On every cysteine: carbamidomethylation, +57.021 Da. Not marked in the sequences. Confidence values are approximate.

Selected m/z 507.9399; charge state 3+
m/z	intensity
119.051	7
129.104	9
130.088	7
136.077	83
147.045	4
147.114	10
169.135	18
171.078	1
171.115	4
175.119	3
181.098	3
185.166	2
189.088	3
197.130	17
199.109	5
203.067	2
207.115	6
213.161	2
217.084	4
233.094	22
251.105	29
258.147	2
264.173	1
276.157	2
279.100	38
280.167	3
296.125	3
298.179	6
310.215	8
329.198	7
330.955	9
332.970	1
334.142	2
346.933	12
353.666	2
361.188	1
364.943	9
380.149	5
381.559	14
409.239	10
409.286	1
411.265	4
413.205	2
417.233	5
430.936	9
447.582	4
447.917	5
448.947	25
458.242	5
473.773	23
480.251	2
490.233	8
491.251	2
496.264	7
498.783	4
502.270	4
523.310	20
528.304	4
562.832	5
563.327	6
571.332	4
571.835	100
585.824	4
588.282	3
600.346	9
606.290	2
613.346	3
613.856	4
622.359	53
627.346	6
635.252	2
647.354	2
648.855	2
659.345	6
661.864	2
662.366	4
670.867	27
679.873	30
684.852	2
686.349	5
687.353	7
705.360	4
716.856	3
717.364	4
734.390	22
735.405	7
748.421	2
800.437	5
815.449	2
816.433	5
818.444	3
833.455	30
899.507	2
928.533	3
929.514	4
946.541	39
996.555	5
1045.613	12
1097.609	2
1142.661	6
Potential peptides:
1. YDTPVLVSRNTEK (99%)
Modifications: none
Chemical formula: C66H108N18O23
Theoretical neutral mass: 1520.7835 Da
Error: +9.4 ppm
Bond coverage: 11 of 12
Protein match: Axonemal dynein light intermediate polypeptide 1 (DNALI1, O14645)
Precursor neutral mass: 1520.798 Da
Order not fixed by the main ion series: N10-T11
Assigned peaks: y10^2 (571.835); Imm-Y (136.077); y11^2 (622.359); y8 (946.541); b2 (279.100); y12^2 (679.873); y7 (833.455); a2 (251.105); y12-18^2 (670.867); y8^2 (473.773); y6 (734.390); y9^2 (523.310); internal-PV-28 (169.135); internal-PV (197.130); y10^3 (381.559); y9 (1045.613); y1 (147.114); y1-18 (129.104); internal-PVL (310.215); y1-17 (130.088); y10-17^2 (563.327); internal-TPV (298.179); y10 (1142.661); y7-17 (816.433); b3 (380.149); y10-18^2 (562.832); internal-TP (199.109); y7^2 (417.233); internal-DT (217.084); y8-17 (929.514); internal-TP-28 (171.115); y6-17 (717.364); precursor-17^3 (502.270); internal-TPVL (411.265); internal-DT-28 (189.088); internal-TPV-18 (280.167); y8-18 (928.533); internal-TP-18 (181.098); internal-VL (213.161); y7-18 (815.449); y5 (647.354); internal-DTPV (413.205); y2 (276.157); y4 (491.251); internal-VL-28 (185.166); y2-18 (258.147); internal-PVLV (409.286)

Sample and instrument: This sample is of Homo sapiens origin. Digestion protease: trypsin. Method used for fragmentation: HCD.